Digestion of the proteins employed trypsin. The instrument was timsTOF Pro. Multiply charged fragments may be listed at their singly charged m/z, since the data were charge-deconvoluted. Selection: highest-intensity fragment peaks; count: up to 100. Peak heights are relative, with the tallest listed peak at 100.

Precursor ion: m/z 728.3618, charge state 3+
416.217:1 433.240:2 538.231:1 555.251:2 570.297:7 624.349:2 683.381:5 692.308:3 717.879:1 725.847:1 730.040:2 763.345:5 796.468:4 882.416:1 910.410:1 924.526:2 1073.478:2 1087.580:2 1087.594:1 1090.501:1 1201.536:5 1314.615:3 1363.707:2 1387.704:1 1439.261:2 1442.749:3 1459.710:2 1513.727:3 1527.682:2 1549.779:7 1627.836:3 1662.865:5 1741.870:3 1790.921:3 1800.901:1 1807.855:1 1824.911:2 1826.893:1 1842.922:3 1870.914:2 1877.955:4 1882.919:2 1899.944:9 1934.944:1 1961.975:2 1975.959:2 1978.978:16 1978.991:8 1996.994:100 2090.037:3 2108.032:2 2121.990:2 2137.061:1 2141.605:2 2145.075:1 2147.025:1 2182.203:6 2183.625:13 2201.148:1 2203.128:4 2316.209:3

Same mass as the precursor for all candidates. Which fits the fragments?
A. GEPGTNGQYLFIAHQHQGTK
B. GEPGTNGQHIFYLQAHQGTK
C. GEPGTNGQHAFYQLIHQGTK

C.

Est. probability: 0.99
Fragment assignments:
1996.99 → y18
1899.94 → y17
1978.99 → y18-H2O
570.30 → y5
683.38 → y6
796.47 → y7
1627.84 → y14
1842.92 → y16
1741.87 → y15
1442.75 → y12
924.53 → y8
433.24 → y4
1824.91 → y16-H2O
2108.03 → y19-H2O
1882.92 → y17-NH3
555.25 → PGTNGQ internal
538.23 → b6-H2O
1087.59 → y9
416.22 → y4-NH3